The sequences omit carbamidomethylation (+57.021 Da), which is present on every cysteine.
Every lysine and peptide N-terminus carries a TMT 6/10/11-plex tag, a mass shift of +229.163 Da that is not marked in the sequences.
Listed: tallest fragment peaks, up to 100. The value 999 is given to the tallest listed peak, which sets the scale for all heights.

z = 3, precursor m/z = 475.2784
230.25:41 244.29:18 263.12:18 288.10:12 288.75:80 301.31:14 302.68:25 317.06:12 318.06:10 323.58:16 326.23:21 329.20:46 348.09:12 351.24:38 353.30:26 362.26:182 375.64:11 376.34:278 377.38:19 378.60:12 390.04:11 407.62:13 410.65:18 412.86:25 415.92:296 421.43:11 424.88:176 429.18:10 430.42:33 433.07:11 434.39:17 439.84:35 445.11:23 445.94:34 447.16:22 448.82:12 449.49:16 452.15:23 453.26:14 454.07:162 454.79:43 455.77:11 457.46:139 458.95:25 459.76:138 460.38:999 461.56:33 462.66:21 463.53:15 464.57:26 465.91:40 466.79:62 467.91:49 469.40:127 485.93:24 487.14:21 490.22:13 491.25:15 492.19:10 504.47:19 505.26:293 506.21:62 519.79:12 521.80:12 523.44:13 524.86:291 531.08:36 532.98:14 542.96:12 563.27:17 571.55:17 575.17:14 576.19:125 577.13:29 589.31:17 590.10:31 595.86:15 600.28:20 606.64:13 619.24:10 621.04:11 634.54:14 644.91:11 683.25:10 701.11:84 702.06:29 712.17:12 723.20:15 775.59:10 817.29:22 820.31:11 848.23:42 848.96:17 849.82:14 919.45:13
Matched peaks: 376.34 -> y(1), 505.26 -> y(2), 576.19 -> y(3), 288.75 -> y(3)++, 362.26 -> y(4)++, 412.86 -> y(5)++, 701.11 -> b(5), 351.24 -> b(5)++, 848.23 -> b(6), 424.88 -> b(6)++, 460.38 -> b(7)++, 415.92 -> b(6)-H2O++, 524.86 -> b(8)++ or y(7)-H2O++, 377.38 -> y(1) iso1, 506.21 -> y(2) iso1, 577.13 -> y(3) iso1, 702.06 -> b(5) iso1
Possible sequences: {"AGEITFAEK": "99%"}
Mods: only the fixed ones | Formula: C59[13C]8H108N12[15N]2O19 | Share of listed intensity explained: 60% | Backbone bonds with an ion: 5 of 8 | Protein match: Transferrin receptor protein 1 (Tfrc, Q62351) | Taxon: Mus musculus | Measured neutral mass: 1422.813 Da | Stretches of unproven order: A1-I4

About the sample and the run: Sample from Mus musculus. Proteolysis: trypsin. For these spectra the fragmentation method was CID. Fragment m/z values are accurate only to about 0.5.